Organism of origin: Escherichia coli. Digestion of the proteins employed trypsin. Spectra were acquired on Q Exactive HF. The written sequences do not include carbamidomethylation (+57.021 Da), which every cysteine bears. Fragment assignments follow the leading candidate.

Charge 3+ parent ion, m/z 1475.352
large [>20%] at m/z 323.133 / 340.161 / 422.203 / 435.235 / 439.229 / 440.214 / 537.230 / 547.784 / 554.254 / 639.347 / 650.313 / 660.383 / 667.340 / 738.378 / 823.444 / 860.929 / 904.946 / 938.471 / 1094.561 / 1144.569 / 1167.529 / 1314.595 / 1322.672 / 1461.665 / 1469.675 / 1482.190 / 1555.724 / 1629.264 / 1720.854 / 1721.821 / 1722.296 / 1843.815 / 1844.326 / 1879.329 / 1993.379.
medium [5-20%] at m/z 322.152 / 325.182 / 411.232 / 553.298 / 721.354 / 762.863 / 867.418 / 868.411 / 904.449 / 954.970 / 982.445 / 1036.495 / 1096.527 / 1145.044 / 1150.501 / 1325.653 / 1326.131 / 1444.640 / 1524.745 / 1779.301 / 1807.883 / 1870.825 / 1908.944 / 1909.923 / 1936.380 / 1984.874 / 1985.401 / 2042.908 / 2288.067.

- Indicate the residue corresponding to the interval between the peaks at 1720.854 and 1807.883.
  For a gap of 87.029, the match is serine (S), with residue mass 87.032.

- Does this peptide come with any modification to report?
  No, none to report.

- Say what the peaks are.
  y(3) 435.235; y(5) 660.383; y(6) 823.444; y(7) 938.471; y(9) 1094.561; y(9)++ 547.784; y(11) 1322.672; y(13) 1524.745; y(13)++ 762.863; y(15) 1720.854; y(15)++ 860.929; y(16) 1807.883; y(16)++ 904.449; y(17) 1908.944; y(17)++ 954.970; y(18)++ 1036.495; y(26)++ 1482.190; y(27)++ 1555.724; y(28)++ 1629.264; y(30)++ 1721.821; y(31)++ 1779.301; b(3) 340.161; b(4) 439.229; b(5) 554.254; b(6) 667.340; b(7) 738.378; b(8) 867.418; b(9) 982.445; b(11) 1167.529; b(12) 1314.595; b(13) 1461.665; y(33)-NH3++ 1870.825; b(3)-H2O 322.152; b(3)-NH3 323.133; b(4)-NH3 422.203; b(5)-NH3 537.230; b(6)-NH3 650.313; b(7)-NH3 721.354; b(11)-NH3 1150.501; b(13)-NH3 1444.640; a(4) 411.232; a(6) 639.347; parent-NH3+++ 1469.675; internal-PQVD 440.214; internal-PQVDI 553.298; y(16)++ isotope 904.946

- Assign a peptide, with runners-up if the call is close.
  NPQVDIAEDNAFFPSEYSLSQYTSPVSDLDGVDYPKPYR [99%]

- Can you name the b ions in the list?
  b3, b4, b5, b6, b7, b8, b9, b11, b12 and b13.